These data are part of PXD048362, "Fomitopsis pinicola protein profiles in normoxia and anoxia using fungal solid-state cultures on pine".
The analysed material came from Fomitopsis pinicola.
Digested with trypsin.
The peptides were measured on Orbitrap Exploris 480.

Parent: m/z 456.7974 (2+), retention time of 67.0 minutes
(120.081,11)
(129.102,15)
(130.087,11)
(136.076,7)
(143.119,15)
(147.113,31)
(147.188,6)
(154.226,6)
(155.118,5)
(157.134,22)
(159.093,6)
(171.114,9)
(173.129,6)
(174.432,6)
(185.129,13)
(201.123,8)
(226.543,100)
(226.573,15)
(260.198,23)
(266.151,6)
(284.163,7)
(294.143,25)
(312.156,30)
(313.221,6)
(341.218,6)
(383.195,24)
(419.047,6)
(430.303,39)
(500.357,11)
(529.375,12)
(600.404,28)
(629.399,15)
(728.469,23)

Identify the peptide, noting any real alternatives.
LAGQIGLLK (prob. 98%)

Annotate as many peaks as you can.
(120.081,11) ?
(129.102,15) y1-H2O
(130.087,11) y1-NH3
(136.076,7) ?
(143.119,15) ?
(147.113,31) y1
(147.188,6) ?
(154.226,6) ?
(155.118,5) ?
(157.134,22) a2
(159.093,6) ?
(171.114,9) ?
(173.129,6) ?
(174.432,6) ?
(185.129,13) b2
(201.123,8) ?
(226.543,100) ?
(226.573,15) ?
(260.198,23) y2
(266.151,6) ?
(284.163,7) ?
(294.143,25) ?
(312.156,30) ?
(313.221,6) ?
(341.218,6) ?
(383.195,24) ?
(419.047,6) ?
(430.303,39) y4
(500.357,11) ?
(529.375,12) ?
(600.404,28) ?
(629.399,15) ?
(728.469,23) y7

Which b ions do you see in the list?
b2.

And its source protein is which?
Acyl-CoA dehydrogenase NM domain-like protein (DAEQUDRAFT_682431, A0A165U6N8, Daedalea quercina), residues 438 to 446 (not unique: other genes encoding it, 1).